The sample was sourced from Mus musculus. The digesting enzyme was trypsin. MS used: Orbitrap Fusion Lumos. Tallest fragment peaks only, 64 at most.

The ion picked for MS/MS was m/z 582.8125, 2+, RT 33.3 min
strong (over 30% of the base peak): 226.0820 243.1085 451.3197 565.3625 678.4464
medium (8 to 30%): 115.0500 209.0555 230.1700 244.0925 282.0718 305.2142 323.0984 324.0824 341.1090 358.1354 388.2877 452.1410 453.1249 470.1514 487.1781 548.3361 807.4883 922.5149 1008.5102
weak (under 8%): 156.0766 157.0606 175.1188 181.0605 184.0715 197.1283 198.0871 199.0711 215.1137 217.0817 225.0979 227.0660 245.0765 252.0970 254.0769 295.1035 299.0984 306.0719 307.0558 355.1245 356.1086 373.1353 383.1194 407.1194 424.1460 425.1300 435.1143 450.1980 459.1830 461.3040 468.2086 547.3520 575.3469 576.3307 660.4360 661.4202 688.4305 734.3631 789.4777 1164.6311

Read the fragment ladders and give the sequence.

The precursor ion (m/z 582.8125, charge 2+) has a neutral mass of 1163.610 Da.

y series, read from the C-terminus, beginning at water plus a proton (19.018):
y1 451.3197: +432.3019 = K(+304.21)
y2 565.3625: +114.0428 = N
y3 678.4464: +113.0839 = L/I
y4 807.4883: +129.0419 = E
y5 922.5149: +115.0266 = D
Last y -> MH+ (whole peptide): 242.10 = tentatively N + Q, order unknown

With a proton (1.007) as the starting point, the b ladder from the N-terminus reads:
b2 243.1085: +242.1012 = tentatively N + Q, order unknown
b3 358.1354: +115.0269 = D
b4 487.1781: +129.0427 = E
The last b ion falls 659.43 short of MH+ minus water, which corresponds to a gap, left open

From these steps alone: [242.1012]DELNK[TMTpro]. L = Leu or Ile.

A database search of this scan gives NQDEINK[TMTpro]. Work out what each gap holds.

242.1012 Da is NQ, whose residues add up to 242.102.
Whole peptide: calculated 1163.611 Da, measured 1163.610.

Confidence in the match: confident
Explained peaks:
| m/z | ion |
|---|---|
| 215.1137 | a(2) |
| 217.0817 | internal DE-CO |
| 225.0979 | b(2)-H2O |
| 226.0820 | b(2)-NH3 |
| 227.0660 | internal DE-H2O |
| 243.1085 | b(2) |
| 244.0925 | internal QD |
| 245.0765 | internal DE |
| 305.2142 | cleaved tag |
| 341.1090 | b(3)-NH3 |
| 355.1245 | internal QDE-H2O |
| 358.1354 | b(3) |
| 373.1353 | internal QDE |
| 451.3197 | y(1) |
| 459.1830 | a(4) |
| 470.1514 | b(4)-NH3 |
| 487.1781 | b(4) |
| 547.3520 | y(2)-H2O |
| 548.3361 | y(2)-NH3 |
| 565.3625 | y(2) |
| 660.4360 | y(3)-H2O |
| 661.4202 | y(3)-NH3 |
| 678.4464 | y(3) |
| 789.4777 | y(4)-H2O |
| 807.4883 | y(4) |
| 922.5149 | y(5) |